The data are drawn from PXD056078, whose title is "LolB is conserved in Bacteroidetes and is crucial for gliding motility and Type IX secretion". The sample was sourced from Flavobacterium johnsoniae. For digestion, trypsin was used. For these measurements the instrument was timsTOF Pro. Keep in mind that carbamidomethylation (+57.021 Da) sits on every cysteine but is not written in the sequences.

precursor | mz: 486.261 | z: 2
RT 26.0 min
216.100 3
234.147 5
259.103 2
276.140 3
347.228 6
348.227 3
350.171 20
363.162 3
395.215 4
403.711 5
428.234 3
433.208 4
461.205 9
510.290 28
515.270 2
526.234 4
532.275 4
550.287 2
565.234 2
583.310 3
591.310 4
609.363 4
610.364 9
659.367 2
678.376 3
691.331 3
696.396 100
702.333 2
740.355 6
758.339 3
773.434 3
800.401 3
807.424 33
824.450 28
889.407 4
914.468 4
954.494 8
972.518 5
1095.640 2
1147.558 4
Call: FQSVYLSK
Estimated confidence: 99%
Monoisotopic mass: 970.5124 Da; Explained intensity: 67%; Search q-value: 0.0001
Explained peaks: 234.147 -> y2; 347.228 -> y3; 510.290 -> y4; 609.363 -> y5; 696.396 -> y6; 824.450 -> y7; 363.162 -> b3; 678.376 -> y6-H2O; 807.424 -> y7-NH3; 259.103 -> b2-NH3; 350.171 -> internal-SVY